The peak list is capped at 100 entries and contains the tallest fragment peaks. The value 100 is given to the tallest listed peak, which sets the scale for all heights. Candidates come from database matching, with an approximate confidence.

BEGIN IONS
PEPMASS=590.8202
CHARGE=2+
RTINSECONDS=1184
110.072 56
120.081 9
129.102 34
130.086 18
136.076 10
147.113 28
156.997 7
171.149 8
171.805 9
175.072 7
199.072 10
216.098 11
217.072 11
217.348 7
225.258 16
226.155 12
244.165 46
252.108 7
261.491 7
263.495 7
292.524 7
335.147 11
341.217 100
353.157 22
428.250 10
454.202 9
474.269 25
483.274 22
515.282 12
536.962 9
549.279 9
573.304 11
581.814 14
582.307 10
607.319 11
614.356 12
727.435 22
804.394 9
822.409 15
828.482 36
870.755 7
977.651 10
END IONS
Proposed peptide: TNHTLVSSPPK (confidence 99%)
Molecular formula: C51H85N15O17 | Calculated mass: 1179.6248 Da | Precursor mass error: +0.9 ppm | Matched intensity: 78% | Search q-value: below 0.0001 | Measured neutral mass: 1179.626 Da | Order taken from the database: T1-N2
Ion assignments: immonium H (110.072), y1-H2O (129.102), y1-NH3 (130.086), y1 (147.113), int. SS (175.072), b2-NH3 (199.072), b2 (216.098), y2-H2O (226.155), y2 (244.165), int. NH (252.108), b3-H2O (335.147), y3 (341.217), b3 (353.157), y4 (428.250), b4 (454.202), y9-H2O^2+ (474.269), y9^2+ (483.274), y5 (515.282), b5-H2O (549.279), p-H2O^2+ (581.814), p-NH3^2+ (582.307), y6 (614.356), y7 (727.435), b8-H2O (822.409), y8 (828.482)

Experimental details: Recorded for this sample: organism: Arabidopsis thaliana; strain: Col-0; material: purified chloroplasts from rosette leaves; time: about 9 weeks after sowing; medium: potting mix, short day (10 h light); extract: PreOmics iST lysis, S-trap tryptic digest. For digestion, trypsin was used. The measurements used Q Exactive HF as the mass spectrometer and HCD for fragmentation.